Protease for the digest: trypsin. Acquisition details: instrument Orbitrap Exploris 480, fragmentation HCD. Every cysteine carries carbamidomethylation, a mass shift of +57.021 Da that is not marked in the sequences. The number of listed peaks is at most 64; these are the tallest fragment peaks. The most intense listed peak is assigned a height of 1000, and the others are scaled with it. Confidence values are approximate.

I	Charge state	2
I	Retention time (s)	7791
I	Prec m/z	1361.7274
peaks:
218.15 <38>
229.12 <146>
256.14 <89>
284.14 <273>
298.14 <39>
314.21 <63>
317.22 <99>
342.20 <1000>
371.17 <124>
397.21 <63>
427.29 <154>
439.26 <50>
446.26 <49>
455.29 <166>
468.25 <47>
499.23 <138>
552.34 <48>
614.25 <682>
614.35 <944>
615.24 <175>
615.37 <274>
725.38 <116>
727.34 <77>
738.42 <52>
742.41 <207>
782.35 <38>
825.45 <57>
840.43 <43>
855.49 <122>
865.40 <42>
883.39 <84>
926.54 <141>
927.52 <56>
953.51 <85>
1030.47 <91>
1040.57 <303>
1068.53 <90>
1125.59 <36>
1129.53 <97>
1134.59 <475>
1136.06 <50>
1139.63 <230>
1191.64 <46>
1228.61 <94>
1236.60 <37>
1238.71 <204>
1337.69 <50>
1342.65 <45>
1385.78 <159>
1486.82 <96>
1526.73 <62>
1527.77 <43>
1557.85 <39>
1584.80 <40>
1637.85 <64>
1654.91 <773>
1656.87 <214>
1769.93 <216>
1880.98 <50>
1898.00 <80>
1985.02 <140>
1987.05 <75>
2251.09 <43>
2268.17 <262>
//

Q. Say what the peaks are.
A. y2 at 218.15 | y3 at 317.22 | y4 at 446.26 | y6 at 614.35 | y7 at 742.41 | y8 at 855.49 | y9 at 926.54 | y10 at 1040.57 | y11 at 1139.63 | y12 at 1238.71 | y13 at 1385.78 | y14 at 1486.82 | y15 at 1557.85 | y16 at 1654.91 | y17 at 1769.93 | y18 at 1898.00 | y19 at 1985.02 | y21 at 2268.17 | y21^2 at 1134.59 | b2 at 229.12 | b3 at 342.20 | b4 at 455.29 | b5 at 552.34 | b6 at 738.42 | b7 at 825.45 | b8 at 953.51 | b9 at 1068.53 | b11 at 1236.60 | b12 at 1337.69 | y7-NH3 at 725.38 | y18-NH3 at 1880.98 | y21-H2O^2 at 1125.59 | a3 at 314.21 | a4 at 427.29 | int PW-CO at 256.14 | int PW at 284.14 | int PAE at 298.14 | int PWS at 371.17 | int PAEV at 397.21 | int DIIP at 439.26 | int PAEVA at 468.25 | int PWSQ at 499.23 | int PWSQD at 614.25

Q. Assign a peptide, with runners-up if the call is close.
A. IDIIPWSQDPATFVVNALQPAEVAK
Reliability: near certain

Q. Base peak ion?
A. The ion at m/z 342.20 is b3, corresponding to the first 3 residues (IDI), charge 1+.

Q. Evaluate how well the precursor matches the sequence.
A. Calculation gives m/z 1361.7262, hence an error of +0.9 ppm.

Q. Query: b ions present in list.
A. b2, b3, b4, b5, b6, b7, b8, b9, b11 and b12.